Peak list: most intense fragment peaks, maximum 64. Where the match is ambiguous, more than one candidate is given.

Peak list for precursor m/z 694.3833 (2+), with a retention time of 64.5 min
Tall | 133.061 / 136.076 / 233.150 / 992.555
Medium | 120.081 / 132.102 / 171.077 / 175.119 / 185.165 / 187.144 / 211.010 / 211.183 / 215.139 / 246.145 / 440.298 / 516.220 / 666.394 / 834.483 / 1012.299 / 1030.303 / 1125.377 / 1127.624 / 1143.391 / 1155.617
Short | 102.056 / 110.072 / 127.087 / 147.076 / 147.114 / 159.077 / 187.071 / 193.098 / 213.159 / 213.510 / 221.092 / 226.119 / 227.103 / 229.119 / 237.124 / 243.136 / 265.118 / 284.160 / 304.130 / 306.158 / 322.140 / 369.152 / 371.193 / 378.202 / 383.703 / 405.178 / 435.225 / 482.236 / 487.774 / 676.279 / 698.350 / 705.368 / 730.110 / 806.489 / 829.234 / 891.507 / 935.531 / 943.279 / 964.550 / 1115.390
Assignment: LVARPEPATGYTL
Confidence: 99%
PTMs: none | Monoisotopic mass: 1386.7507 Da | Precursor error: +1.0 ppm | Bond coverage: 8 of 12 | Protein's organism: Homo sapiens
Assigned peaks: [(136.076, "imm. Y"), (992.555, "b10"), (233.150, "y2"), (1127.624, "a11"), (666.394, "b6"), (1155.617, "b11"), (185.165, "a2"), (834.483, "b8"), (215.139, "y2-H2O"), (132.102, "y1"), (440.298, "b4"), (322.140, "int. TGY"), (935.531, "b9"), (265.118, "int. YT"), (435.225, "y4-H2O"), (806.489, "a8"), (213.159, "b2"), (102.056, "imm. E"), (227.103, "int. PE"), (221.092, "int. GY"), (487.774, "b10-H2O++"), (378.202, "y3-H2O"), (193.098, "int. GY-CO"), (304.130, "int. TGY-H2O"), (237.124, "int. YT-CO"), (159.077, "int. TG")]

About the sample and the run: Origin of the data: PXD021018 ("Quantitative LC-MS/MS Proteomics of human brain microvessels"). Material from Homo sapiens was analysed. Conditions of this sample: material: brain microvessels; extract: tryptic peptides (FASP). Cleaved with trypsin. The fragmentation method was HCD, and the measurements were made on Q Exactive HF.